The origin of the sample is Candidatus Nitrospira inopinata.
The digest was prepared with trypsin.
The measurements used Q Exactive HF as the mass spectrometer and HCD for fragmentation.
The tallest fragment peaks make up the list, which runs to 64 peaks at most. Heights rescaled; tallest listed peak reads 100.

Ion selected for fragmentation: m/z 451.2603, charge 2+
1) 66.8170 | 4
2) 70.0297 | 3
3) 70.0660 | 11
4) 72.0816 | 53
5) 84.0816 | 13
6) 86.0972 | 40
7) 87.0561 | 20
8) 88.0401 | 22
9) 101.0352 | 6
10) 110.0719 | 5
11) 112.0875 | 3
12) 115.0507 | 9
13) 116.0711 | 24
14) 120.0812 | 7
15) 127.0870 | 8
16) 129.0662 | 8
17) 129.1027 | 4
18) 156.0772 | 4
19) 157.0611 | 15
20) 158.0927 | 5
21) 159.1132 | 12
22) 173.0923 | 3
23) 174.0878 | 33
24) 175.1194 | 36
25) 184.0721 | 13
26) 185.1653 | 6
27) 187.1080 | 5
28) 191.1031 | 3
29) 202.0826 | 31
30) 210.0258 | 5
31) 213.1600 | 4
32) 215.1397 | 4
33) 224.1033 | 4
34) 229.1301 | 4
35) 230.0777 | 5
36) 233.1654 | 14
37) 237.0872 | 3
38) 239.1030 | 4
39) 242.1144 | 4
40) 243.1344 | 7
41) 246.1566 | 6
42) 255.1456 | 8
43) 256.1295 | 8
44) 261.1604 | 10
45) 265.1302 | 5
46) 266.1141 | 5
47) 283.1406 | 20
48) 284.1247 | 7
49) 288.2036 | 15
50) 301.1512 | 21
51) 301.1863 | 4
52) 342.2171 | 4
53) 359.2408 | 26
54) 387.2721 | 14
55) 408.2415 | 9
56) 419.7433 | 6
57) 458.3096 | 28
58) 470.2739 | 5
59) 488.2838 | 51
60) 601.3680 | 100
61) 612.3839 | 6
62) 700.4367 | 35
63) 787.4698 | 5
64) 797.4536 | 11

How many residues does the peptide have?
The peptide has 8 residues.

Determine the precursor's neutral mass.
Result 900.506 Da; calc: (m/z − 1.00728) × 2.

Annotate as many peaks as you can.
175.1194: y1 +R, 246.1566: y2 +A, 359.2408: y3 +L, 488.2838: y4 +E, 601.3680: y5 +I, 301.1863: y5++, 700.4367: y6 +V, 787.4698: y7 +S, 202.0826: b2 +NS, 301.1512: b3 +V, 158.0927: y1-NH3, 229.1301: y2-NH3, 342.2171: y3-NH3, 470.2739: y4-H2O, 184.0721: b2-H2O, 283.1406: b3-H2O, 284.1247: b3-NH3, 87.0561: a1, 174.0878: a2, 159.1132: internal SV-CO, 185.1653: internal VI-CO, 187.1080: internal SV, 213.1600: internal VI, 215.1397: internal IE-CO, 243.1344: internal IE, 72.0816: immonium V, 86.0972: immonium L/I, 112.0875: immonium R-NH3

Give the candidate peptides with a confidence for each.
NSVIELAR
Estimated confidence: 99%

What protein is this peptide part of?
Branched-chain-amino-acid aminotransferase (ilvE, A0A0S4KZS2), residues 221 to 228.

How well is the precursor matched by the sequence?
Taking 451.2587 as the calculated m/z, the error equals +3.5 ppm.